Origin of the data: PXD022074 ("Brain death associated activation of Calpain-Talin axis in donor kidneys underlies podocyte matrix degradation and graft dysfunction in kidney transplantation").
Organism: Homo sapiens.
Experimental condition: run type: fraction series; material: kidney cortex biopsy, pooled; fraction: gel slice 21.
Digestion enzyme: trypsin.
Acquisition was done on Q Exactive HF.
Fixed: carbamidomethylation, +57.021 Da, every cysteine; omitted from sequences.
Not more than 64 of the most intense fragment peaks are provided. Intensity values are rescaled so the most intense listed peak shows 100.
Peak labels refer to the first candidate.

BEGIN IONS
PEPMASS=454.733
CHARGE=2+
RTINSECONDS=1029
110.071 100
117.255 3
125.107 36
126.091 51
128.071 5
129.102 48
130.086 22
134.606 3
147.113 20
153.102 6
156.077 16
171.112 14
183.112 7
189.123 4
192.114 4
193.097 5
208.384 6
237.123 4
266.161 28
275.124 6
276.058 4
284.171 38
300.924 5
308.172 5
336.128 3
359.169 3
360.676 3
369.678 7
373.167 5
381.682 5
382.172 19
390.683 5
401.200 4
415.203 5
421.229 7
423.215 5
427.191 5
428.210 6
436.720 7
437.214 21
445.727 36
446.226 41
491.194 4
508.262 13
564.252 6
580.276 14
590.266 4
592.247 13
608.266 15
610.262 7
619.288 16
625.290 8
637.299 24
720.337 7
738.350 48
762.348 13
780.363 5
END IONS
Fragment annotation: y(1) +K at 147.113 | y(2) +H at 284.171 | y(3) +H at 421.229 | y(4) +S at 508.262 | y(5) +E at 637.299 | y(6) +T at 738.350 | y(6)++ at 369.678 | b(1) +[+42.0106]-K at 171.112 | b(3) +TE at 401.200 | b(5) +SH at 625.290 | b(6) +H at 762.348 | b(6)++ at 381.682 | y(1)-H2O at 129.102 | y(1)-NH3 at 130.086 | y(2)-H2O at 266.161 | y(5)-H2O at 619.288 | y(6)-H2O at 720.337 | y(6)-H2O++ at 360.676 | b(5)-NH3 at 608.266 | b(6)-NH3++ at 373.167 | precursor-H2O++ at 445.727 | precursor-NH3++ at 446.226 | int(HH) at 275.124 | int(ESHH) at 491.194 | Imm-H at 110.071
ID: [+42.0106]-KTESHHK - high
PTMs: acetylation on the N-terminus
Theoretical neutral mass: 907.4512 Da
Matched intensity: 64%
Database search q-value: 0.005
Observed mass: 907.451 Da
Residues whose order the peaks leave open: none